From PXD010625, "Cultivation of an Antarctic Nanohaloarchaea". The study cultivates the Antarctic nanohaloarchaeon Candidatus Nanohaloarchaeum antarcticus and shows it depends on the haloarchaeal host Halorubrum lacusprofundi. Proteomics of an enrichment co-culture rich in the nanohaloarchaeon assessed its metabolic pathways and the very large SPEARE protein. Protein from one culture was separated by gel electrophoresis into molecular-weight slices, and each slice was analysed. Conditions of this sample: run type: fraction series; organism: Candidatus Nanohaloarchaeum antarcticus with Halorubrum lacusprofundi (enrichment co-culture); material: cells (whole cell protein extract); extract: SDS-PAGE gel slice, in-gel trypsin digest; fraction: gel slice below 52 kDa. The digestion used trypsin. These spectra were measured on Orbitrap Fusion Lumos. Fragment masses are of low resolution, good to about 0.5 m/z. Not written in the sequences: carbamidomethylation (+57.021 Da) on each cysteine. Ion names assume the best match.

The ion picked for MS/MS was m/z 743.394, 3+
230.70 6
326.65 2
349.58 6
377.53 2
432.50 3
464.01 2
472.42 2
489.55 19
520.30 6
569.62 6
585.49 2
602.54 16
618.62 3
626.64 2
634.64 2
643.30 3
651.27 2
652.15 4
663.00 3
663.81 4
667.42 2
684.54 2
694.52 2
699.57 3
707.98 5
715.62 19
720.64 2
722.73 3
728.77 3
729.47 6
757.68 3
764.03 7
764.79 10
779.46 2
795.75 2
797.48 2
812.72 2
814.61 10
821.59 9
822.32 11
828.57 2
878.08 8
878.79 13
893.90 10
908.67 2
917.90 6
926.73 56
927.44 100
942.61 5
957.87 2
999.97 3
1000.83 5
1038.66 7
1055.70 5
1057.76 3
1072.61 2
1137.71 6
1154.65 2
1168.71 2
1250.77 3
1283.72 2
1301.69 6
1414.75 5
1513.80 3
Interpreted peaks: 432.50 y4 | 489.55 y5 | 602.54 y6 | 663.00 y13²⁺ | 707.98 b14²⁺ | 715.62 y7 | 720.64 y14²⁺ | 757.68 b15²⁺ | 764.03 y15²⁺ | 814.61 y8 | 821.59 y16²⁺ | 878.08 y17²⁺ | 926.73 y18²⁺ | 927.44 b19²⁺ or y9 | 1038.66 y11-NH3 | 1055.70 y11 | 1057.76 y20²⁺ | 1168.71 y12 | 1283.72 b13-H2O | 1301.69 b13 | 1414.75 b14 | 1513.80 b15
Candidate peptides:
  GGDFPLDSDRLGALVLLGGAER [near certain]
Mods: none | Intensity explained: 64% | Measured neutral mass: 2227.160 Da